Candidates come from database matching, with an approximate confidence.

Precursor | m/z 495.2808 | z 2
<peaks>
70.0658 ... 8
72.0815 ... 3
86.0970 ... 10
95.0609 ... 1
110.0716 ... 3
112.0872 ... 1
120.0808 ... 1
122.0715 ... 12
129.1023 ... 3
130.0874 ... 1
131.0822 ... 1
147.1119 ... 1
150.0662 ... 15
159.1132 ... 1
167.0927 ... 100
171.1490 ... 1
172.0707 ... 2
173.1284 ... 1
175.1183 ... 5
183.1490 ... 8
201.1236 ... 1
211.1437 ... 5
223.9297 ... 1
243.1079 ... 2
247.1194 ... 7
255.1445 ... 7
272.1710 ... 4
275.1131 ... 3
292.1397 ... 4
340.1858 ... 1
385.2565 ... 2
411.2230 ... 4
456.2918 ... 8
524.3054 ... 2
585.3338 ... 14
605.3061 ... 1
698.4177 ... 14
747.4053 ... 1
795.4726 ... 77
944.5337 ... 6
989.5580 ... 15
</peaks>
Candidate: [+57.0215]-HPLEALPR
How sure: 75%
Lower-ranked matches: H[+57.0215]PLEALPR (confidence 15%)
The doubt is over which residue is modified.
Marked peaks for the first candidate:
167.09 a1
795.47 y7
585.33 y5
698.42 y6
86.10 L/I immonium
70.07 P immonium
456.29 y4
183.15 internal PL-CO
255.14 y2-NH3
211.14 internal PL
175.12 y1
272.17 y2
292.14 b2
411.22 internal PLEA
110.07 H immonium
524.31 internal PLEAL
385.26 y3
340.19 internal PLE
605.31 b5
112.09 R-NH3 immonium

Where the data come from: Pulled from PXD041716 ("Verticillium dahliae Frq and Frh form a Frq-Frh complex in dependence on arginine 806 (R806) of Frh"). Sample from Verticillium dahliae JR2. Sample details: strain: JR2; material: mycelium; medium: simulated xylem medium; time: 2 days; extract: GFP pull-down eluate. Proteolytic enzyme: trypsin. Data acquired on Q Exactive HF. These are deconvoluted peaks, so an ion of higher charge, the precursor included, can appear at its 1+ m/z.